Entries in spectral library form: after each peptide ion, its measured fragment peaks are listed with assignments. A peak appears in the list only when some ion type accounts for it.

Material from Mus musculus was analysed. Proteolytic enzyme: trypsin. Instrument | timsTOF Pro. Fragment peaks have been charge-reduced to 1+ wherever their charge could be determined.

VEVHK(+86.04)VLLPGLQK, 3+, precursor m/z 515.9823
(388.253 1) [y3+]  (445.273 2) [y4+]  (465.244 2) [b4+]  (542.328 100) [y5+]  (655.413 18) [y6+]  (679.375 4) [b5+]  (750.451 17) [a6+]  (768.502 10) [y7+]
(778.443 36) [b6+]  (891.529 26) [b7+]  (1004.607 24) [b8+]  (1317.817 13) [y11+]  (1428.868 2) [y12-H2O+]  (1446.860 6) [y12+]  (1545.934 25) [parent+]
Confidence: very likely

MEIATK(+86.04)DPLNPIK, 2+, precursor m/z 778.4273
(445.213 22) [b4+]  (471.297 25) [y4+]  (528.243 20) [b5-H2O+]  (556.323 17) [y9++]  (567.359 19) [y5-NH3+]  (681.420 48) [y6+]  (760.392 21) [b6+]  (796.467 32) [y7+]
(1010.586 65) [y8+]  (1111.632 100) [y9+]  (1182.682 32) [y10+]  (1199.612 58) [b10+]  (1295.760 43) [y11+]
Confidence: very likely

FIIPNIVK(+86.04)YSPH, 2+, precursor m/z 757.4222
(233.163 2) [a2+]  (261.160 15) [b2+]  (340.163 3) [y3+]  (374.244 14) [b3+]  (471.300 1) [b4+]  (503.220 1) [y4+]  (562.301 1) [y9-NH3++]  (717.353 5) [y5+]
(797.479 2) [b7+]  (816.422 11) [y6+]  (1140.605 100) [y9+]  (1253.687 19) [y10+]
Confidence: very likely

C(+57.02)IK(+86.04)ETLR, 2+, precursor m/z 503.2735
(288.205 2) [y2+]  (389.246 3) [y3+]  (423.259 3) [y6++]  (488.257 5) [b3+]  (494.274 3) [parent-H2O++]  (518.292 16) [y4+]  (617.295 1) [b4+]  (732.423 59) [y5+]
(845.499 3) [y6+]  (1005.536 100) [parent+]
Confidence: very likely